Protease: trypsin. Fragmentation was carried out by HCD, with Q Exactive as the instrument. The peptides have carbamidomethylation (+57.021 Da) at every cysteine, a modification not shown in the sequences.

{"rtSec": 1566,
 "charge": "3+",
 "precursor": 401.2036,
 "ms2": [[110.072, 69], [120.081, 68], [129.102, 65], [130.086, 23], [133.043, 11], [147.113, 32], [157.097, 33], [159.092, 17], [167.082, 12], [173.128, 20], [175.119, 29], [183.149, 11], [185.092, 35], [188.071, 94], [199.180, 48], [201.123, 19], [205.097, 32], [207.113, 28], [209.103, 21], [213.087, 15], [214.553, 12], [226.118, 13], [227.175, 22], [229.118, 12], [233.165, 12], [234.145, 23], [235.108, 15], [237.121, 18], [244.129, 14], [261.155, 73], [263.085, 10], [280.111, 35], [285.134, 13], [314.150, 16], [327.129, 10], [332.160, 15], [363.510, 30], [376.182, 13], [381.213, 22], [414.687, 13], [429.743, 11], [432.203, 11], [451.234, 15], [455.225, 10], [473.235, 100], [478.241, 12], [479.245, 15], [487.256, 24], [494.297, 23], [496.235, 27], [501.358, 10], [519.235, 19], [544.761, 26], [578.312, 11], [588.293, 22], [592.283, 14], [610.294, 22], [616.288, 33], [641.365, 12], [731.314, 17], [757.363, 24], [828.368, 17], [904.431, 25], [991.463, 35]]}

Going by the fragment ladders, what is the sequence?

Taking the precursor at m/z 401.2036 with its charge of 3+, we get a neutral mass of 1200.589 Da.

Beginning at water plus a proton (19.018), read the y ions from the C-terminus:
y1 147.113: +128.095 = K
y2 261.155: +114.042 = N
y3 376.182: +115.027 = D
y4 473.235: +97.053 = P
y5 610.294: +137.059 = H
y6 757.363: +147.069 = F
y7 904.431: +147.068 = F
y8 991.463: +87.032 = S
Difference between MH+ and the last y ion: 210.13 = a mass that would fit L/I + P

Result: <gap 210.13>SFFHPDNK, incomplete where a mass is shown.

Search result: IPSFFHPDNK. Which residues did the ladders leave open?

210.13: IP, 210.137 by calculation
Whole peptide: calculated 1200.593 Da, measured 1200.589.

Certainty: confident, 99%
Peak annotations:
- 147.113: y(1)
- 261.155: y(2)
- 376.182: y(3)
- 473.235: y(4)
- 237.121: y(4)++
- 610.294: y(5)
- 757.363: y(6)
- 904.431: y(7)
- 991.463: y(8)
- 496.235: y(8)++
- 544.761: y(9)++
- 363.510: y(9)+++
- 129.102: y(1)-H2O
- 130.086: y(1)-NH3
- 244.129: y(2)-NH3
- 455.225: y(4)-H2O
- 592.283: y(5)-H2O
- 183.149: a(2)
- 314.150: int. PSF-H2O
- 327.129: int. PDN
- 332.160: int. PSF
- 432.203: int. FFH
- 519.235: int. SFFH
- 616.288: int. PSFFH
- 110.072: immonium H
- 120.081: immonium F